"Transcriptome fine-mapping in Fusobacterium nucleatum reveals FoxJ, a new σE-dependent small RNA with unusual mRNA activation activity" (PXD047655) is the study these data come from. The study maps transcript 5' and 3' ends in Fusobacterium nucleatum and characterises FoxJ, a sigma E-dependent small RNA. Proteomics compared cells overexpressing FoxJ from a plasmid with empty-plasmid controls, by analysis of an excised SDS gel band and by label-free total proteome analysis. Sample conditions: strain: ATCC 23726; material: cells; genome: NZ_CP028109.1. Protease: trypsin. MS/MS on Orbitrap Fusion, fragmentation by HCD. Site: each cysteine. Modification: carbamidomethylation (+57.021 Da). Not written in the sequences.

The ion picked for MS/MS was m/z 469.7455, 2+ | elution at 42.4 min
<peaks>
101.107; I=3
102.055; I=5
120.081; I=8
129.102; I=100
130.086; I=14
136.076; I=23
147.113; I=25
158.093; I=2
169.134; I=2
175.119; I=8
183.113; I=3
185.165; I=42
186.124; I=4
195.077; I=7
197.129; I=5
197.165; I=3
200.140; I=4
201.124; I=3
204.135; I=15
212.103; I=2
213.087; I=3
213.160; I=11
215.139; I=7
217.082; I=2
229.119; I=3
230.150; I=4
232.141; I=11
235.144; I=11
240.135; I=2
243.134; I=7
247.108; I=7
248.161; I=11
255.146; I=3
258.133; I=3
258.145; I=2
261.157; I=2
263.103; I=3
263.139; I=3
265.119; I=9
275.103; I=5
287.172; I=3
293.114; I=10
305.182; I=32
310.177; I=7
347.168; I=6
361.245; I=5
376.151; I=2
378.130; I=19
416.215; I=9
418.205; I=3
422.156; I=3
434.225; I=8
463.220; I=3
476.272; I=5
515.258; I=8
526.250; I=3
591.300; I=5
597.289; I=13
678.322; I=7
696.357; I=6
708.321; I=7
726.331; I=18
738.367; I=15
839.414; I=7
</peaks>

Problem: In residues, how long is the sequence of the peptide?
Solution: 8 amino acid residues.

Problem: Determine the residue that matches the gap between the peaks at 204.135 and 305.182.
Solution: Subtraction gives 101.047, which matches the residue mass of threonine (T) (101.048).

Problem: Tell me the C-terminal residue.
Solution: K, that is, lysine.

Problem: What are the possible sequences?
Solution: VLEYETGK
Match probability: 0.99

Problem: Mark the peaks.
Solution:
mz,ion
101.107,immonium K
102.055,immonium E
129.102,y1-H2O
130.086,y1-NH3
136.076,immonium Y
147.113,y1
185.165,a2
186.124,y2-H2O
204.135,y2
213.160,b2
287.172,y3-H2O
305.182,y3
416.215,y4-H2O
422.156,internal EYE
434.225,y4
597.289,y5
708.321,y6-H2O
726.331,y6
839.414,y7
Looks chimeric with: AKFDDLTK, 2+, precursor 469.25. Ions: b2 200.140, y2 248.161, y3 361.245, y4 476.272, y5 591.300, y6 738.367